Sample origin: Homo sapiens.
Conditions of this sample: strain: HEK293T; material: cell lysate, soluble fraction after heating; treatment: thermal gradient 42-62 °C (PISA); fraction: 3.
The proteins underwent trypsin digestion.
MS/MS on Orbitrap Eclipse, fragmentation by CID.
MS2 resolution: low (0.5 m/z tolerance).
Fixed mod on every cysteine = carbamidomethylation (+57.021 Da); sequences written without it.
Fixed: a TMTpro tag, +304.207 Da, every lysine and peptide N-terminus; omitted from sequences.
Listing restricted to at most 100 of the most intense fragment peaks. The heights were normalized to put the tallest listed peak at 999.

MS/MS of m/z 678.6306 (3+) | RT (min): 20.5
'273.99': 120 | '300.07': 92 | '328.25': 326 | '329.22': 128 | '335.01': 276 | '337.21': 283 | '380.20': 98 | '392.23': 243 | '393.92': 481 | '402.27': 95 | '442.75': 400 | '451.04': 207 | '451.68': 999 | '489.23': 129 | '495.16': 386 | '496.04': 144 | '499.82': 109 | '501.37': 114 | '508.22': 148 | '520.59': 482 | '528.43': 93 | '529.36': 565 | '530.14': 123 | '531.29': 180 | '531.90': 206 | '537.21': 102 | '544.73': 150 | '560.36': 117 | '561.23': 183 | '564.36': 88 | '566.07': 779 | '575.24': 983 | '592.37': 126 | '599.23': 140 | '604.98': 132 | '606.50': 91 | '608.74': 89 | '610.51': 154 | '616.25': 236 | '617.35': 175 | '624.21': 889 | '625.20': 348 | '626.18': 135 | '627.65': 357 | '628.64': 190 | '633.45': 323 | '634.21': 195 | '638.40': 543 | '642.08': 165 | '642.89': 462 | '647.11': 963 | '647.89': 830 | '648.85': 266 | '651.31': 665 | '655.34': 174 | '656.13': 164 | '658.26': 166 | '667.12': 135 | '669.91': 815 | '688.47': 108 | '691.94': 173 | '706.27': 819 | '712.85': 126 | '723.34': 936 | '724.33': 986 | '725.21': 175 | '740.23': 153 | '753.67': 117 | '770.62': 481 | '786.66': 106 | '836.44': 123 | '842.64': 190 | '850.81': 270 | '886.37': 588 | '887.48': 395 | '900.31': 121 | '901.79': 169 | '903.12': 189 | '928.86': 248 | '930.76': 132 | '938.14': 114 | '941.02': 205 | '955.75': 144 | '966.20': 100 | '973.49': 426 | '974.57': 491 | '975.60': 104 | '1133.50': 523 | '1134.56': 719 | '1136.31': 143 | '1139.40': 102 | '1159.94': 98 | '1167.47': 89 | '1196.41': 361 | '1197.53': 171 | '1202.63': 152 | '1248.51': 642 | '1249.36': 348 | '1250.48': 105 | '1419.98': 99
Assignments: 337.21: b_4++; 392.23: b_1; 393.92: b_5++; 495.16: y_3; 496.04: y_3 iso1; 501.37: a_2; 529.36: b_2; 531.29: b_7++; 575.24: b_8++; 624.21: y_4; 625.20: y_4 iso1; 706.27: b_10++ or y_5-NH3; 723.34: y_5; 753.67: y_12++; 770.62: b_11++; 886.37: y_6; 887.48: y_6 iso1; 930.76: b_13++; 973.49: y_7; 1133.50: y_8; 1248.51: y_9; 1249.36: y_9 iso1
Candidate: SHSGIDCSYVECCR (99%)
Precursor error: -1.3 ppm
Intensity explained: 34%
Protein match: Protein YAE1 homolog (YAE1, Q9NRH1)
Protein positions: 174-187
Precursor neutral mass: 2032.870 Da
Order taken from the database: S3-G4